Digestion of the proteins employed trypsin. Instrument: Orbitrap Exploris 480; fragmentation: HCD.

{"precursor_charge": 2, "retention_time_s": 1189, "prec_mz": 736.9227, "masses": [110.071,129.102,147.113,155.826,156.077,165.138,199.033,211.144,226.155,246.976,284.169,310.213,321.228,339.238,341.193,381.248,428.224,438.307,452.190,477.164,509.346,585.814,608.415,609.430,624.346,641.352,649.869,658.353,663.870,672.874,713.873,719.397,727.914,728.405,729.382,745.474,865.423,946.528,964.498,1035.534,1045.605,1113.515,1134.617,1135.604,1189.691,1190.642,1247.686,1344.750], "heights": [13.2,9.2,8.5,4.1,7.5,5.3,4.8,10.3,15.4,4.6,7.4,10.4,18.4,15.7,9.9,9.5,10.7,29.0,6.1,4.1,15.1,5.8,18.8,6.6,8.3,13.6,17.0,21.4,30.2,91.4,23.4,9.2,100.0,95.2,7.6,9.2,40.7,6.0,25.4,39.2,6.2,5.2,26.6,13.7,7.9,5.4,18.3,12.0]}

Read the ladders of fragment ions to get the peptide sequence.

Precursor m/z = 736.9227, charge = 2+, neutral mass = 1471.831 Da.

y-ion ladder, read starting at the C-terminus, from H2O plus a proton (19.018):
y1 147.113: +128.095 = K
y2 284.169: +137.056 = H
y3 341.193: +57.024 = G
y4 428.224: +87.031 = S
y? 865.423: +437.199 = an unresolved gap
y? 964.498: +99.075 = V
y? 1035.534: +71.036 = A
y? 1134.617: +99.083 = V
y? 1247.686: +113.069 = L/I
y? 1344.750: +97.064 = P
MH+ - last y ion: 128.09 = K

Stepping through the b ions from the N-terminus, beginning from a proton (1.007):
b2 226.155: +225.148 = possibly K + P (order not shown)
b3 339.238: +113.083 = L/I
b4 438.307: +99.069 = V
b5 509.346: +71.039 = A
b6 608.415: +99.069 = V
b7 745.474: +137.059 = H
b? 1045.605: +300.131 = possibly H + Y, or N + W (order not shown)

Reading, N- to C-terminus: KPLVAVH[gap 300.131]SGHK (unresolved stretches are given as masses). I and L are not distinguished.

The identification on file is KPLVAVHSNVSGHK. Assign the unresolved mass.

SNV accounts for the 300.131 gap (calc. 300.143).
Whole peptide: calculated 1471.826 Da, measured 1471.831.

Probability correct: 99%
Annotation: imm. H = 110.071, y1-H2O = 129.102, y1 = 147.113, internal PL = 211.144, b2 = 226.155, y2 = 284.169, internal PLV = 310.213, b3-H2O = 321.228, b3 = 339.238, y3 = 341.193, internal PLVA = 381.248, y4 = 428.224, b4 = 438.307, b5 = 509.346, b6 = 608.415, y12²⁺ = 624.346, b13²⁺ = 663.870, y13²⁺ = 672.874, parent-H2O²⁺ = 727.914, parent-NH3²⁺ = 728.405, b7 = 745.474, y8 = 865.423, y9 = 964.498, y10 = 1035.534, b10 = 1045.605, y11 = 1134.617, y12 = 1247.686, y13 = 1344.750